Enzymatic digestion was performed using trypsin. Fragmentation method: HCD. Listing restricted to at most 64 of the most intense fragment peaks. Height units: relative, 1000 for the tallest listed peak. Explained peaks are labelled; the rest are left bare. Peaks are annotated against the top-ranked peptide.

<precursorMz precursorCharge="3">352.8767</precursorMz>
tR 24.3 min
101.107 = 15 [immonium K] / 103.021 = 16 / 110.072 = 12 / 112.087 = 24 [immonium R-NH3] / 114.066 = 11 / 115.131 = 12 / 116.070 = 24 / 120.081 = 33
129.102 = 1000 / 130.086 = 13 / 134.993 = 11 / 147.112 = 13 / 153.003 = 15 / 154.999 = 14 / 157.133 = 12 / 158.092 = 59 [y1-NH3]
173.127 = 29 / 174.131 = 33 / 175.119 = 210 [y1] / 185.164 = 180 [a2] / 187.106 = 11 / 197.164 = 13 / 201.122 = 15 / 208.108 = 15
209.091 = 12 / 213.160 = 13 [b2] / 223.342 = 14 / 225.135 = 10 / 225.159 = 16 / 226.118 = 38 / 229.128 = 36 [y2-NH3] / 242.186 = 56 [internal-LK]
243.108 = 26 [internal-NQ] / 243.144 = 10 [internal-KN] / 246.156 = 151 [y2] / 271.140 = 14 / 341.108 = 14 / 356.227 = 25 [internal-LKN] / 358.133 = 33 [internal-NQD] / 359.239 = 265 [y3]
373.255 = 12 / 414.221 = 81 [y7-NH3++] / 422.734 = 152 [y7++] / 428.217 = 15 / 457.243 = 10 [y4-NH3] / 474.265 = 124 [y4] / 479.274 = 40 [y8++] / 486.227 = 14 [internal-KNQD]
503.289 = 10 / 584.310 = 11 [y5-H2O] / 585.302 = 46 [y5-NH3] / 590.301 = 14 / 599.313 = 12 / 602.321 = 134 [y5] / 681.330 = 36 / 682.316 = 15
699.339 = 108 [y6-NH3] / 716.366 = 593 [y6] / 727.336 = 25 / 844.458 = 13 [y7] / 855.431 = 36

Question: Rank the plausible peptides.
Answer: VLKNQDLAR
Confidence in the match: 99%

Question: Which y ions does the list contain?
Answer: y1, y2, y3, y4, y5, y6, y7 and y8.